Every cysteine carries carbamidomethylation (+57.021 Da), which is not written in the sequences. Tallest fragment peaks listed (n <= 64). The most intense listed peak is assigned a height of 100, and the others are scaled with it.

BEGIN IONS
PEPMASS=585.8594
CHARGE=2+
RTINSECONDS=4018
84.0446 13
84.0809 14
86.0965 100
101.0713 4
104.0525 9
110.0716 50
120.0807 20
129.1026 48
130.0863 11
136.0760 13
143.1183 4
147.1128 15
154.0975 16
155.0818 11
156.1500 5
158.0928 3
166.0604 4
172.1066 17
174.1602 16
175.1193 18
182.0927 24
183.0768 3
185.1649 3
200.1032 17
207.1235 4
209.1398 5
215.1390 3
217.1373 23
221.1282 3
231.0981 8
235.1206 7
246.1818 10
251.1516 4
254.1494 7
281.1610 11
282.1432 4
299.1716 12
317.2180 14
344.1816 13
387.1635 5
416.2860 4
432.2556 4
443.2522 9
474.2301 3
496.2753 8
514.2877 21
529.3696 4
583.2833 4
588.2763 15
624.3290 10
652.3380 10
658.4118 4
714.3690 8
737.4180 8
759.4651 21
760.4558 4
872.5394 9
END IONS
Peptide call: QAVITEIVAVK (near certain, 99%)
PTMs: none; Formula: C53H95N13O16; Calculated mass: 1169.7020 Da; Matched intensity: 58%; Cleavages seen: 9 of 10; From protein: Uncharacterized protein (BN1205_038970, B9PXV0); Location: 364-374; Neutral mass: 1169.704 Da
Ion assignments: 84.0446 -> immonium E-H2O, 84.0809 -> immonium K-NH3, 86.0965 -> immonium L/I, 101.0713 -> a1, 129.1026 -> y1-H2O, 130.0863 -> y1-NH3, 147.1128 -> y1, 172.1066 -> a2, 182.0927 -> b2-H2O, 183.0768 -> b2-NH3, 200.1032 -> b2, 215.1390 -> internal IT, 231.0981 -> internal TE, 246.1818 -> y2, 281.1610 -> b3-H2O, 282.1432 -> b3-NH3, 299.1716 -> b3, 317.2180 -> y3, 344.1816 -> internal ITE, 416.2860 -> y4, 443.2522 -> internal VITE, 496.2753 -> b5-NH3, 529.3696 -> y5, 624.3290 -> b6-H2O, 658.4118 -> y6, 737.4180 -> b7-H2O, 759.4651 -> y7, 872.5394 -> y8

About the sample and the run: The biological source of the sample is Toxoplasma gondii RH. The proteins had been digested by trypsin. The instrument was Q Exactive.